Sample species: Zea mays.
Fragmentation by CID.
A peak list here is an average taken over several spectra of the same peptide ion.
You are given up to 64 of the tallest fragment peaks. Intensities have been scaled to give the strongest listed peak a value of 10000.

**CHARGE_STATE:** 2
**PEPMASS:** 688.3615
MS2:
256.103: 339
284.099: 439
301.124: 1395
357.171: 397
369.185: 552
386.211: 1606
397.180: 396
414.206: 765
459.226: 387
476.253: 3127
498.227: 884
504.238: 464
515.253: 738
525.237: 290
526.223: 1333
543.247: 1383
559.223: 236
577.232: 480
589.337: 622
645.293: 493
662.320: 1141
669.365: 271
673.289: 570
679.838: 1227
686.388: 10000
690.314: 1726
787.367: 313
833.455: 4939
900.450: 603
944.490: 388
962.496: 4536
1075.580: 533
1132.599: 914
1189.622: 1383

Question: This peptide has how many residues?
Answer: 12 residues.

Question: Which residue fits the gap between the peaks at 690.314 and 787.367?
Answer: The gap comes to 97.053. The residue that fits is proline (P), residue mass 97.053.

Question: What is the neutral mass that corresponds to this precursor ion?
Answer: A neutral mass of 1374.708 Da follows from (m/z − 1.00728) × 2.

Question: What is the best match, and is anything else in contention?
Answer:
1) WGGIEFPLPFGR [99%]

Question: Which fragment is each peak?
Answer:
- b3, 301.124
- internal-GGIE, 357.171
- a4, 386.211
- b4, 414.206
- y4-17, 459.226
- y4, 476.253
- a5, 515.253
- b5-18, 525.237
- b5, 543.247
- y5, 589.337
- a6, 662.320
- y6-17, 669.365
- precursor-17^2+, 679.838
- y6, 686.388
- b6, 690.314
- b7, 787.367
- y7, 833.455
- b8, 900.450
- y8-18, 944.490
- y8, 962.496
- y9, 1075.580
- y10, 1132.599
- y11, 1189.622